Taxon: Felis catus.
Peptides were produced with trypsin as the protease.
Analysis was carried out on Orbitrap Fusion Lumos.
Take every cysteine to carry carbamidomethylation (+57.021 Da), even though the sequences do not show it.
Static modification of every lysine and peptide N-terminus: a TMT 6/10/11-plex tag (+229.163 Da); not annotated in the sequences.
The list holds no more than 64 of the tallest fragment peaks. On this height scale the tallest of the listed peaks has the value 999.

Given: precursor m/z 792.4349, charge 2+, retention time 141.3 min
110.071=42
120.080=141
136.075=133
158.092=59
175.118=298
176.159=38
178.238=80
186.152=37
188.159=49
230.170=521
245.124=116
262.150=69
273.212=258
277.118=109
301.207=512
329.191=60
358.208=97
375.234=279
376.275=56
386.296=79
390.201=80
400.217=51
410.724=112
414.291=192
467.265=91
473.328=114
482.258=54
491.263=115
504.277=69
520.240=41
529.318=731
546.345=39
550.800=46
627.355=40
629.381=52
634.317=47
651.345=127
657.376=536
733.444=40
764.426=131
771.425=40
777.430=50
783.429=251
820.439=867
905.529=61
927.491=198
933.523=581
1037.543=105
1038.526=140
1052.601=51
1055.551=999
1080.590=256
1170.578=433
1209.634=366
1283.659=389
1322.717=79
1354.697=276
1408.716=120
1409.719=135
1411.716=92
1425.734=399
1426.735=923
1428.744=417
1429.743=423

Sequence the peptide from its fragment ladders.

The precursor ion at m/z 792.4349 carries charge 2+, so its neutral mass is 1582.855 Da.

y series, read from the C-terminus, starting from water plus a proton (19.018):
y1 175.118: +156.100 = R
y2 262.150: +87.032 = S
y3 375.234: +113.084 = L/I
y4 504.277: +129.043 = E
y5 651.345: +147.068 = F
y6 764.426: +113.081 = L/I
y7 927.491: +163.065 = Y
y8 1055.551: +128.060 = Q
y9 1170.578: +115.027 = D
y10 1283.659: +113.081 = L/I
Difference between MH+ and the last y ion: 300.20 = A with the terminal +229.16

b ions read from the N-terminal end; the starting point is a proton (1.007):
b1 301.207: +300.200 = A with the terminal +229.16
b2 414.291: +113.084 = L/I
b3 529.318: +115.027 = D
b4 657.376: +128.058 = Q
b5 820.439: +163.063 = Y
b6 933.523: +113.084 = L/I
b7 1080.590: +147.067 = F
b8 1209.634: +129.044 = E
b9 1322.717: +113.083 = L/I
The last b ion falls 243.13 short of MH+ minus water, which corresponds to maybe R + S; order not shown

AIDQYIFELSR matches; calculated mass 1582.856 Da. Note that the steps do not separate L from I.

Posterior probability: 0.99
Interpreted peaks: 1055.551 is y8, 820.439 is b5, 529.318 is b3, 933.523 is b6, 657.376 is b4, 230.170 is tag ion, 301.207 is b1, 1170.578 is y9, 1283.659 is y10, 1209.634 is b8, 175.118 is y1, 375.234 is y3, 273.212 is a1, 1080.590 is b7, 783.429 is precursor-H2O^2, 927.491 is y7, 414.291 is b2, 120.080 is immonium F, 1038.526 is y8-NH3, 136.075 is immonium Y, 764.426 is y6, 651.345 is y5, 245.124 is y2-NH3, 277.118 is int FE, 1037.543 is y8-H2O, 358.208 is y3-NH3, 390.201 is int IFE, 1322.717 is b9, 386.296 is a2, 262.150 is y2, 504.277 is y4, 905.529 is a6, 158.092 is y1-NH3, 629.381 is a4, 1052.601 is a7, 634.317 is y5-NH3, 520.240 is int IDQY